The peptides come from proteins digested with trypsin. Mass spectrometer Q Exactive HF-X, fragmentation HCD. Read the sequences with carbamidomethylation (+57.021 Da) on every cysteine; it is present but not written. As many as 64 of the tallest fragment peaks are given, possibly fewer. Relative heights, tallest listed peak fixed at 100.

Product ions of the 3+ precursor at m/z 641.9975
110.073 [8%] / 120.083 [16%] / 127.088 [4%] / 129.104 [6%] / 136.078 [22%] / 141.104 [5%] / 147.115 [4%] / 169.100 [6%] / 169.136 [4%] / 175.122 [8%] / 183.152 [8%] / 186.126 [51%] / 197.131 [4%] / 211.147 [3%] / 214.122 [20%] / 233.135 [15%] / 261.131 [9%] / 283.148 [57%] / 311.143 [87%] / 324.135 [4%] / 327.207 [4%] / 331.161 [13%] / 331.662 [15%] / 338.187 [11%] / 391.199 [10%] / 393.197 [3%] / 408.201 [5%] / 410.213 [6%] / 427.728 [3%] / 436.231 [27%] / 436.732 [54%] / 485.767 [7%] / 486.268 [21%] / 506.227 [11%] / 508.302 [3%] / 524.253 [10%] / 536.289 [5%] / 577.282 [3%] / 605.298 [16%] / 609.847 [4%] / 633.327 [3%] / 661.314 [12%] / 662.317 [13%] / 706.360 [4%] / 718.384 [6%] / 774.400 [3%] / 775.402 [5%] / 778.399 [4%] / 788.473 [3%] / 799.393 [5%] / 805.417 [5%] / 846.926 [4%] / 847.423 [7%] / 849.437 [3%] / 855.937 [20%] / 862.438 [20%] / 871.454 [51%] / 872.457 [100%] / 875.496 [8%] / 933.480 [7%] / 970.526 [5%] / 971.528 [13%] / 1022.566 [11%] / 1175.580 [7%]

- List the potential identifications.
  NVLGEHVNQAGSLVDSER
Confidence in the match: secure, 99%

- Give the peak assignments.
  y1	175.122
y3	391.199
y4	506.227
y5	605.298
y6	718.384
y7	805.417
y8	862.438
y9	933.480
y11	1175.580
y13^2	706.360
y15^2	799.393
y16^2	855.937
b2	214.122
b3	327.207
y16-H2O^2	846.926
y16-NH3^2	847.423
a2	186.126
internal-GEH	324.135
H immonium	110.073
Looks chimeric with: YFVPIHGEYR [z=2] - b2 311.143, y2 338.187, b3 410.213, y4 524.253, y5 661.314, y6 774.400, y7 871.454, y8 970.526